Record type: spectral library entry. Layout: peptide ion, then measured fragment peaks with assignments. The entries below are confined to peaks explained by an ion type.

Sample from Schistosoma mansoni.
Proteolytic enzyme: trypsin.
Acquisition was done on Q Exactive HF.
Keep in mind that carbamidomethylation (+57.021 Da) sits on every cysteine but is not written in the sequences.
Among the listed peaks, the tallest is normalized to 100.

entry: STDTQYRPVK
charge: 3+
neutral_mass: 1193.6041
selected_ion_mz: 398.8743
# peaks
	84.044 : 13 <imm(Q-NH3)>
	84.081 : 100 <imm(K-NH3)>
	88.039 : 7 <imm(D)>
	101.071 : 24 <imm(Q)>
	112.087 : 4 <imm(R-NH3)>
	129.102 : 49 <y1-H2O>
	130.086 : 48 <y1-NH3>
	136.075 : 19 <imm(Y)>
	147.112 : 40 <y1>
	161.091 : 37 <a2>
	171.076 : 20 <b2-H2O>
	189.087 : 38 <b2>
	343.233 : 6 <y3>
	499.333 : 18 <y4>
	662.402 : 90 <y5>
	773.432 : 38 <y6-NH3>
	790.456 : 58 <y6>
Match confidence: 99%

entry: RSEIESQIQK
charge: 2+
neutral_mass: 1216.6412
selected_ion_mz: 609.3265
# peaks
	84.044 : 17 <imm(E-H2O)>
	84.081 : 13 <imm(K-NH3)>
	86.097 : 30 <imm(L/I)>
	101.071 : 13 <imm(Q)>
	129.102 : 24 <y1-H2O>
	130.086 : 6 <y1-NH3>
	147.113 : 15 <y1>
	242.148 : 3 <int(QI)>
	257.161 : 14 <y2-H2O>
	258.145 : 19 <y2-NH3>
	275.171 : 6 <y2>
	486.268 : 5 <b4>
	615.308 : 16 <b5>
	702.339 : 6 <b6>
	802.402 : 21 <a7>
	813.372 : 7 <b7-NH3>
	830.401 : 100 <b7>
	915.486 : 66 <a8>
	943.481 : 50 <b8>
	1071.543 : 26 <b9>
	1217.647 : 28 <precursor>
Match confidence: 99%

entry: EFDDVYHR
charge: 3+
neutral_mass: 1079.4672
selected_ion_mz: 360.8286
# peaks
	84.045 : 24 <imm(E-H2O)>
	88.039 : 9 <imm(D)>
	102.055 : 6 <a1>
	110.071 : 14 <imm(H)>
	120.081 : 100 <imm(F)>
	136.075 : 25 <imm(Y)>
	157.108 : 2 <y1-H2O>
	158.092 : 2 <y1-NH3>
	175.118 : 36 <y1>
	203.066 : 7 <int(DD-CO)>
	231.061 : 8 <int(DD)>
	238.125 : 3 <y3++>
	259.108 : 3 <b2-H2O>
	287.658 : 1 <y4++>
	295.150 : 2 <y2-NH3>
	301.130 : 3 <int(YH)>
	312.177 : 23 <y2>
	345.174 : 2 <y5++>
	378.131 : 2 <int(FDD)>
	458.215 : 3 <y3-NH3>
	475.240 : 54 <y3>
	574.310 : 15 <y4>
	689.333 : 4 <y5>
Match confidence: 99%

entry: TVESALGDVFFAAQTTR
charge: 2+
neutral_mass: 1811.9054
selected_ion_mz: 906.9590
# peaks
	173.128 : 18 <a2>
	175.118 : 4 <y1>
	201.123 : 14 <b2>
	229.117 : 3 <int(VE)>
	270.108 : 5 <int(ESA-H2O)>
	276.166 : 2 <y2>
	286.139 : 1 <int(LGD)>
	288.118 : 4 <int(ESA)>
	312.156 : 2 <b3-H2O>
	316.150 : 2 <int(VES)>
	330.164 : 4 <b3>
	377.214 : 3 <y3>
	399.186 : 3 <b4-H2O>
	417.197 : 1 <b4>
	470.223 : 8 <b5-H2O>
	488.239 : 3 <b5>
	505.271 : 4 <y4>
	576.308 : 7 <y5>
	583.308 : 3 <b6-H2O>
	647.346 : 11 <y6>
	794.414 : 20 <y7>
	941.481 : 42 <y8>
	1040.549 : 33 <y9>
	1155.575 : 21 <y10>
	1212.597 : 100 <y11>
	1325.681 : 46 <y12>
	1396.714 : 13 <y13>
	1483.752 : 18 <y14>
	1594.774 : 1 <y15-H2O>
	1612.790 : 13 <y15>
Match confidence: 99%

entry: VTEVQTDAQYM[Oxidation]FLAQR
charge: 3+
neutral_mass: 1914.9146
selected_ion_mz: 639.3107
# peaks
	136.075 : 36 <imm(Y)>
	173.128 : 20 <a2>
	175.119 : 28 <y1>
	183.113 : 26 <b2-H2O>
	201.123 : 42 <b2>
	303.178 : 14 <y2>
	312.155 : 18 <b3-H2O>
	329.182 : 3 <int(VQT)>
	330.165 : 20 <b3>
	357.189 : 4 <y3-NH3>
	374.214 : 40 <y3>
	429.234 : 6 <b4>
	487.299 : 30 <y4>
	634.366 : 100 <y5>
	717.405 : 25 <y6-CH4SO>
	773.372 : 6 <b7>
	781.400 : 25 <y6>
	880.470 : 54 <y7-CH4SO>
	944.470 : 20 <y7>
	1008.529 : 8 <y8-CH4SO>
Match confidence: 99%

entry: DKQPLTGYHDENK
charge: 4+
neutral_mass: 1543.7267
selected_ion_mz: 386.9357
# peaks
	110.070 : 35 <imm(H)>
	129.102 : 100 <y1-H2O>
	130.086 : 23 <y1-NH3>
	131.081 : 2 <y2++>
	136.076 : 30 <imm(Y)>
	147.112 : 17 <y1>
	226.118 : 18 <b2-H2O>
	227.103 : 6 <b2-NH3>
	244.129 : 26 <b2>
	261.155 : 8 <y2>
	354.177 : 19 <b3-H2O>
	372.187 : 30 <b3>
	469.240 : 8 <b4>
	505.223 : 9 <y4>
	642.284 : 11 <y5>
Match confidence: 90%